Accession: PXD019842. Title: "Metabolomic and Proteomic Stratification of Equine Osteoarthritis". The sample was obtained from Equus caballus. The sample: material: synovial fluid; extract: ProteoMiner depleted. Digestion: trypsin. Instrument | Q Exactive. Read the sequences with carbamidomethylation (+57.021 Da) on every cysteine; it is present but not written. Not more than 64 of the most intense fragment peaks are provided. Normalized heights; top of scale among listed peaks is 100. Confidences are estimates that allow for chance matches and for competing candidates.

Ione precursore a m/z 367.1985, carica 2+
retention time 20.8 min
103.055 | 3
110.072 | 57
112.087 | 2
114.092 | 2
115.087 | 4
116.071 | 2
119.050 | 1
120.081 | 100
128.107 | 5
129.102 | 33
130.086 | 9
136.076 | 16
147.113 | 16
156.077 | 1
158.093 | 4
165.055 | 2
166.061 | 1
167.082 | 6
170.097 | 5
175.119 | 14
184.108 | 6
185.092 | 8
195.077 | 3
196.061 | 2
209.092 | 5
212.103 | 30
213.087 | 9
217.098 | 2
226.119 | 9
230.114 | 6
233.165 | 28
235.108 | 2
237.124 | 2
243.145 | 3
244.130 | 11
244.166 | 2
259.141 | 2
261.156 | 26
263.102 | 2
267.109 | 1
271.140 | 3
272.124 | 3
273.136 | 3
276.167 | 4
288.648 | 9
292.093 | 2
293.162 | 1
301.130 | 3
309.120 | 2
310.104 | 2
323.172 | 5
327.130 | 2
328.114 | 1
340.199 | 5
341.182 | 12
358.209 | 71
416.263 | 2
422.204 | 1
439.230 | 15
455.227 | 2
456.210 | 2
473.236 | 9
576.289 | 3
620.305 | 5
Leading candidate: FLPDGGK - 75%
Labelled peaks: 147.113 is y1, 237.124 is y5(2+), 261.156 is b2, 358.209 is b3, 473.236 is b4, 129.102 is y1-H2O, 130.086 is y1-NH3, 244.130 is y3-NH3, 456.210 is y5-NH3, 243.145 is b2-H2O, 340.199 is b3-H2O, 455.227 is b4-H2O, 233.165 is a2, 185.092 is PD-CO internal, 213.087 is PD internal, 327.130 is PDGG internal, 120.081 is imm. F